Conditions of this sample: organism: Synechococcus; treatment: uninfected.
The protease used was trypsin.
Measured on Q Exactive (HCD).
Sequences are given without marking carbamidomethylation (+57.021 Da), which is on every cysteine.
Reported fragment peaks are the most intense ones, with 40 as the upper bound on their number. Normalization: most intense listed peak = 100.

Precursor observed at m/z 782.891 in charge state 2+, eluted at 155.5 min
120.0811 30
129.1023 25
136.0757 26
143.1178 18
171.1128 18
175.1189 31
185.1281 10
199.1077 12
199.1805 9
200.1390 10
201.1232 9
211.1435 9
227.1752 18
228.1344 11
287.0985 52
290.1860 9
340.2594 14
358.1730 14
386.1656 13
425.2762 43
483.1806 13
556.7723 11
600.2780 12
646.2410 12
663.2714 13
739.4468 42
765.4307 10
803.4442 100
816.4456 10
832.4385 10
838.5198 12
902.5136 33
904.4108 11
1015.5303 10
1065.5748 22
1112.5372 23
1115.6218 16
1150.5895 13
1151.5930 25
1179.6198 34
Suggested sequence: DGNVNYVPLM[Oxidation]ALSR (fairly high)
PTMs: oxidation on M10; Formula: C67H109N19O22S; Cleavages seen: 6 of 13; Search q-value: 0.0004; Observed mass: 1563.767 Da
Ion assignments:
y1: 175.1189
y7: 803.4442
y8: 902.5136
y9: 1065.5748
y10: 1179.6198
b3: 287.0985
b4: 386.1656
b6: 663.2714
y7-CH4SO: 739.4468
y8-CH4SO: 838.5198
y10-CH4SO: 1115.6218
b5-NH3: 483.1806
b6-NH3: 646.2410
a4: 358.1730
internal AL: 185.1281
internal LS: 201.1232
internal PL: 211.1435
Imm-Y: 136.0757